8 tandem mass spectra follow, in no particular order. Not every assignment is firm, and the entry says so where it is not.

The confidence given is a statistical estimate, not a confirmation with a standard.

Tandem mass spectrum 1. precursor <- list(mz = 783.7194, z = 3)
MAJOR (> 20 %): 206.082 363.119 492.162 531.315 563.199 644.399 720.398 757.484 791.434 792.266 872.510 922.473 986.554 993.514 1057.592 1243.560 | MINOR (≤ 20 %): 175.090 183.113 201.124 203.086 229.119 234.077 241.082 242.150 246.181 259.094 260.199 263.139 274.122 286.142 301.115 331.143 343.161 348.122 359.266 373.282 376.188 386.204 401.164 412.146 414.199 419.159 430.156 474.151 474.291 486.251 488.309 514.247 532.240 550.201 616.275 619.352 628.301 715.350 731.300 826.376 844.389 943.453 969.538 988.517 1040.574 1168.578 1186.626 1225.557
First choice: LDGDIGC[Carbamidomethyl]LVN[Deamidated]GAGLAMATMDIIK
Assignment confidence: 0.90
Error: -2.6 ppm
Ion assignments: 260.199: y2, 373.282: y3, 488.309: y4, 619.352: y5, 720.398: y6, 791.434: y7, 922.473: y8, 993.514: y9, 229.119: b2, 286.142: b3, 401.164: b4, 514.247: b5, 731.300: b7, 844.389: b8, 943.453: b9, 1243.560: b13, 826.376: b8-H2O, 1225.557: b13-H2O, 201.124: a2, 242.150: internal AGL, 274.122: internal AMA, 301.115: internal N[Deamidated]GAG, 331.143: internal IGC[Carbamidomethyl], 343.161: internal GDIG, 348.122: internal TMD, 419.159: internal ATMD

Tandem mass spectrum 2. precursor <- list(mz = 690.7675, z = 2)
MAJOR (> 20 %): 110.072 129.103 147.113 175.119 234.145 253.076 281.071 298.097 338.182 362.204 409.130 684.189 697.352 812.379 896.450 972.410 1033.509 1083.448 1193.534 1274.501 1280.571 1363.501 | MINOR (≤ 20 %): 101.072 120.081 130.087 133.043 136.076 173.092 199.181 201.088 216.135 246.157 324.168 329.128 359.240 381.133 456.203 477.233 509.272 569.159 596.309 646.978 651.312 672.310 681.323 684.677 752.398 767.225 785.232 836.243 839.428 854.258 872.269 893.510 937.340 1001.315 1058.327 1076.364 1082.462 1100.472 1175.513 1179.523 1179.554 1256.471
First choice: C[Pyro-carbamidomethyl]HQC[Carbamidomethyl]DTSFGASK
Assignment confidence: 0.75
Ion assignments: 147.113: y1, 234.145: y2, 362.204: y4, 509.272: y5, 596.309: y6, 697.352: y7, 812.379: y8, 972.410: y9, 1100.472: y10, 281.071: b2, 409.130: b3, 569.159: b4, 684.189: b5, 785.232: b6, 872.269: b7, 1076.364: b9, 129.103: y1-H2O, 130.087: y1-NH3, 216.135: y2-H2O, 1082.462: y10-H2O, 1083.448: y10-NH3, 767.225: b6-H2O, 854.258: b7-H2O, 253.076: a2, 381.133: a3, 101.072: imm Q, 110.072: imm H, 120.081: imm F, 133.043: imm C(cam)

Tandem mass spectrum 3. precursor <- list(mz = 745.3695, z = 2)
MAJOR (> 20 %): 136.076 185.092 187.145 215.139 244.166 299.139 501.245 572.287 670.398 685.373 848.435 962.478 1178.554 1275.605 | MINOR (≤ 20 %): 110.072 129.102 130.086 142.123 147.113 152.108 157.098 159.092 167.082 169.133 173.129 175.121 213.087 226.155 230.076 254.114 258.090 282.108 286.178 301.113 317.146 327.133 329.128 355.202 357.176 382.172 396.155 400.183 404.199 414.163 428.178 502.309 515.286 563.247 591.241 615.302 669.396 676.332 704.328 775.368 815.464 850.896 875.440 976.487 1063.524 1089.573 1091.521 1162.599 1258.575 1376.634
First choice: LTPSS[Formyl]QYLAPC[Carbamidomethyl]PK
Assignment confidence: 0.50
Alternative assignments: LTPS[Formyl]SQYLAPC[Carbamidomethyl]PK (0.40)
Same sequence; the site is what is uncertain.
Ion assignments (best match): 147.113: y1, 244.166: y2, 404.199: y3, 501.245: y4, 572.287: y5, 685.373: y6, 848.435: y7, 976.487: y8, 1091.521: y9, 1178.554: y10, 1275.605: y11, 215.139: b2, 129.102: y1-H2O, 130.086: y1-NH3, 226.155: y2-H2O, 1258.575: y11-NH3, 187.145: a2, 157.098: internal PS-CO, 167.082: internal PS-H2O, 185.092: internal PS, 258.090: internal PC[Carbamidomethyl], 329.128: internal APC[Carbamidomethyl], 428.178: internal PSS[Formyl]Q, 591.241: internal PSS[Formyl]QY, 704.328: internal PSS[Formyl]QYL, 136.076: imm Y

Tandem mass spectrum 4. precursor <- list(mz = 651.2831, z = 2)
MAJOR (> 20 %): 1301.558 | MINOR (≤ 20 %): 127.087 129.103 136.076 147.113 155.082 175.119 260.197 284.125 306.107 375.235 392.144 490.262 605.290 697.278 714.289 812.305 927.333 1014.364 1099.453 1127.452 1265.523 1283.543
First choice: GPEYVEDDSIR with a sodium ion in place of a proton (+21.982 Da) (unlocalised)
Assignment confidence: 0.90
Ion assignments: 175.119: y1, 375.235: y3, 490.262: y4, 605.290: y5, 155.082: b2, 306.107: b3, 697.278: b6, 812.305: b7, 927.333: b8, 1014.364: b9, 1127.452: b10, 127.087: a2, 1099.453: a10, 1301.558: prec, 136.076: imm Y

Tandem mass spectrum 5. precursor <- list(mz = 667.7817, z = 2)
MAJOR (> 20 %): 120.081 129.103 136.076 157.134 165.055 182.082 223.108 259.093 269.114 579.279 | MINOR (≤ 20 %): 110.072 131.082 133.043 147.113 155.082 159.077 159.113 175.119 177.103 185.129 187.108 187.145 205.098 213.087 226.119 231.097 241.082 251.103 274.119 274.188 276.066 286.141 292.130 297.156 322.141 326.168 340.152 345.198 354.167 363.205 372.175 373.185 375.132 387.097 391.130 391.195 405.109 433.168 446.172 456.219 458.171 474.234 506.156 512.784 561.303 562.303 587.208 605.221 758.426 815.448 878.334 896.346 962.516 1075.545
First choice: FGSVTEC[Carbamidomethyl]DVASY
Assignment confidence: 0.99
Error: -0.6 ppm
Termini: one end was not made by the enzyme
Ion assignments: 182.082: y1, 269.114: y2, 340.152: y3, 205.098: b2, 292.130: b3, 391.195: b4, 896.346: b8, 251.103: y2-H2O, 322.141: y3-H2O, 274.119: b3-H2O, 373.185: b4-H2O, 474.234: b5-H2O, 878.334: b8-H2O, 177.103: a2, 363.205: a4, 131.082: internal AS-CO, 159.077: internal AS, 159.113: internal SV-CO, 187.108: internal SV, 213.087: internal TE-H2O, 231.097: internal TE, 276.066: internal C[Carbamidomethyl]D, 286.141: internal DVA, 375.132: internal C[Carbamidomethyl]DV, 387.097: internal EC[Carbamidomethyl]D-H2O, 391.130: internal TEC[Carbamidomethyl], 405.109: internal EC[Carbamidomethyl]D, 446.172: internal C[Carbamidomethyl]DVA, 506.156: internal TEC[Carbamidomethyl]D, 120.081: imm F, 133.043: imm C(cam), 136.076: imm Y

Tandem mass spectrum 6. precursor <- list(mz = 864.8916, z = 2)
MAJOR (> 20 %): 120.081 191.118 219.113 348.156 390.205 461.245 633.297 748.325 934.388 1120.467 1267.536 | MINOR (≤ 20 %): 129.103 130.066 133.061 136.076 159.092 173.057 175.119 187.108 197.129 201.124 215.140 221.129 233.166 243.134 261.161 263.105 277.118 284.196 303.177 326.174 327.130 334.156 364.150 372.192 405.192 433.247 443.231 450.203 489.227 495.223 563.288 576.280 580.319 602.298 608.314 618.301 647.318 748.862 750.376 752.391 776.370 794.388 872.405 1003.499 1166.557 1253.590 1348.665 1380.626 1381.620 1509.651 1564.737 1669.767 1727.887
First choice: AFELFWADDGDASQR as its M+1 isotope
Assignment confidence: 0.99
Ion assignments: 175.119: y1, 303.177: y2, 390.205: y3, 576.280: y5, 633.297: y6, 748.325: y7, 934.388: y9, 1120.467: y10, 1380.626: y12, 1509.651: y13, 219.113: b2, 348.156: b3, 461.245: b4, 608.314: b5, 794.388: b6, 1267.536: b11, 443.231: b4-H2O, 776.370: b6-H2O, 191.118: a2, 433.247: a4, 173.057: internal DG, 215.140: internal EL-CO, 233.166: internal LF-CO, 243.134: internal EL, 261.161: internal LF, 277.118: internal FE, 334.156: internal FW, 405.192: internal FWA, 120.081: imm F, 159.092: imm W, 1381.620: y12 M+1

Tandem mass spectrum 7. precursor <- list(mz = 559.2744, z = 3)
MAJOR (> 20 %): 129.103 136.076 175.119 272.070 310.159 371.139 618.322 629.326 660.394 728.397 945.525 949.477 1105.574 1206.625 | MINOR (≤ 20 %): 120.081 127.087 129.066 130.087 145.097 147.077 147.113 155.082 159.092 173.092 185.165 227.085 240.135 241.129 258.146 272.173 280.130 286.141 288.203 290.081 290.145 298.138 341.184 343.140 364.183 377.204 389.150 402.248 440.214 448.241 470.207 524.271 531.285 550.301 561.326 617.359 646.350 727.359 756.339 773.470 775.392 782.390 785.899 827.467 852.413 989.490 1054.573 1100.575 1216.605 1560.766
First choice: DK[Biotin]TRPAYSENIR
Assignment confidence: 0.85
Error: -8.0 ppm
Ion assignments: 175.119: y1, 288.203: y2, 402.248: y3, 531.285: y4, 618.322: y5, 852.413: y7, 949.477: y8, 1105.574: y9, 1206.625: y10, 470.207: b2, 727.359: b4, 364.183: b4²⁺, 136.076: imm Y

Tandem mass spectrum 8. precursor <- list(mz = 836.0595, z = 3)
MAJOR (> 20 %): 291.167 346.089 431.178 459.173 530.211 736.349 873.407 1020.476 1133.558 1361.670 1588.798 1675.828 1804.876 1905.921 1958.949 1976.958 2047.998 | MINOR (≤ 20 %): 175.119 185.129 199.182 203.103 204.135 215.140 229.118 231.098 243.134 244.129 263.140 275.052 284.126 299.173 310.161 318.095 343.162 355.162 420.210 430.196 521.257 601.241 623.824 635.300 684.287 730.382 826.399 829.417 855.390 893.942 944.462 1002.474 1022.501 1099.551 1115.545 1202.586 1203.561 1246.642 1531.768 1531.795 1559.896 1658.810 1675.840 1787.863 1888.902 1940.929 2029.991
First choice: C[Pyro-carbamidomethyl]MALAATESGGIDLLFHTNTESGK
Assignment confidence: 0.75
Ion assignments: 204.135: y2, 291.167: y3, 420.210: y4, 521.257: y5, 635.300: y6, 736.349: y7, 873.407: y8, 1020.476: y9, 1133.558: y10, 1246.642: y11, 623.824: y11²⁺, 1361.670: y12, 1531.768: y14, 1588.798: y15, 1675.828: y16, 1804.876: y17, 1905.921: y18, 1976.958: y19, 2047.998: y20, 275.052: b2, 346.089: b3, 459.173: b4, 530.211: b5, 601.241: b6, 855.390: y8-H2O, 1002.474: y9-H2O, 1115.545: y10-H2O, 1658.810: y16-NH3, 829.417: y16-H2O²⁺, 893.942: y17-H2O²⁺, 1888.902: y18-NH3, 944.462: y18-H2O²⁺, 1958.949: y19-H2O, 2029.991: y20-H2O, 684.287: b7-H2O, 318.095: a3, 431.178: a4, 185.129: internal AL, 203.103: internal TE-CO, 229.118: internal ID, 231.098: internal TE, 244.129: internal AAT, 343.162: internal GGID

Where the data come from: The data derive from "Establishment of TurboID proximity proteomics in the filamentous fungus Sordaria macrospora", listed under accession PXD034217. Material from Sordaria macrospora was analysed. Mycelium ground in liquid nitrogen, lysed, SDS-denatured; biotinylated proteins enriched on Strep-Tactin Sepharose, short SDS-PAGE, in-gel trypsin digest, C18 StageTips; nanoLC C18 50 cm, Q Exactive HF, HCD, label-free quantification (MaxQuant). Peptides were produced with trypsin as the protease. Acquisition instrument: Q Exactive HF. Multiply charged fragments may be listed at their singly charged m/z, since the data were charge-deconvoluted.